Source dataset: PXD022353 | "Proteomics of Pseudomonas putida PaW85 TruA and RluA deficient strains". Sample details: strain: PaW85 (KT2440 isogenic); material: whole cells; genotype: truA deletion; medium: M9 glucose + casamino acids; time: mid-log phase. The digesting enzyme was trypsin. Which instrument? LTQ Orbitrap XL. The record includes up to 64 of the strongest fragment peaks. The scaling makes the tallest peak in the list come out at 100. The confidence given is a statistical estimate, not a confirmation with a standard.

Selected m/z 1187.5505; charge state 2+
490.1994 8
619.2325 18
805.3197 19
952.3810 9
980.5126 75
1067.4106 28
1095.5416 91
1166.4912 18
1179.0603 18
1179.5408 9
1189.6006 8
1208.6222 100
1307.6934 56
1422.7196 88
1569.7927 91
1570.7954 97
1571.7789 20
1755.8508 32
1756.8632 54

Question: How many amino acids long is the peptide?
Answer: 19 amino acid residues.

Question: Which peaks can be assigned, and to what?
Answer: {"980.51": "y8", "1095.54": "y9 +D", "1208.62": "y10 +I", "1307.69": "y11 +V", "1422.72": "y12 +D", "1569.79": "y13 +F", "1755.85": "y14 +W", "490.20": "b4", "619.23": "b5 +E", "805.32": "b6 +W", "952.38": "b7 +F", "1067.41": "b8 +D", "1166.49": "b9 +V", "1179.06": "precursor-NH3^2", "1570.80": "y13 13C", "1756.86": "y14 13C"}

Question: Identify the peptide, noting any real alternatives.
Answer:
1) MKDDEWFDVIDTNLNSLYR (highly likely)

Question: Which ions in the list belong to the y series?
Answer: y8, y9, y10, y11, y12, y13 and y14.

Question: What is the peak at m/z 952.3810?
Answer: The identity of the m/z 952.3810 peak is b7: the first 7 residues (MKDDEWF), charge 1+.